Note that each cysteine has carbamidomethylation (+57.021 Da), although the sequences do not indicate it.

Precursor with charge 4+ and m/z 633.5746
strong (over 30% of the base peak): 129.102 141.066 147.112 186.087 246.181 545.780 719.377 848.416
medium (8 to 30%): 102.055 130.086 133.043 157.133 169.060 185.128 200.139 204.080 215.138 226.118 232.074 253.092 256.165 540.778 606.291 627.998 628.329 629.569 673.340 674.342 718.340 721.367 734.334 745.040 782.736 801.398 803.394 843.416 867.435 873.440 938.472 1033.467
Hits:
  ANLEKNKQGLETDNKELACEVK | 0.99
Mods: only the fixed ones
Monoisotopic mass: 2530.2697 Da
Share of listed intensity explained: 67%
Bond coverage: 10 of 21
Species: Homo sapiens
Measured neutral mass: 2530.269 Da
Order not shown by the fragments: A1-N2, E4-Q8, G9-L10, E11-D13, N14-K15, A18-E20
Peak identities: 102.055 -> E immonium, 129.102 -> y1-18, 130.086 -> y1-17, 133.043 -> C(cam) immonium, 147.112 -> y1, 157.133 -> internal-LA-28, 169.060 -> b2-17, 185.128 -> internal-LA, 186.087 -> b2, 204.080 -> internal-AC-28, 232.074 -> internal-AC, 246.181 -> y2, 545.780 -> y9(2+), 606.291 -> y5, 718.340 -> y12(2+), 719.377 -> y6, 721.367 -> b13(2+), 745.040 -> y19(3+), 782.736 -> y20(3+), 803.394 -> y14(2+), 848.416 -> y7

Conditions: Taxonomy: Homo sapiens. Sample details: method: strong cation exchange fractionation; extract: strong cation exchange peptide fraction; fraction: SCX fraction 5. Proteins were proteolysed with trypsin. The technique used to fragment the peptides was HCD.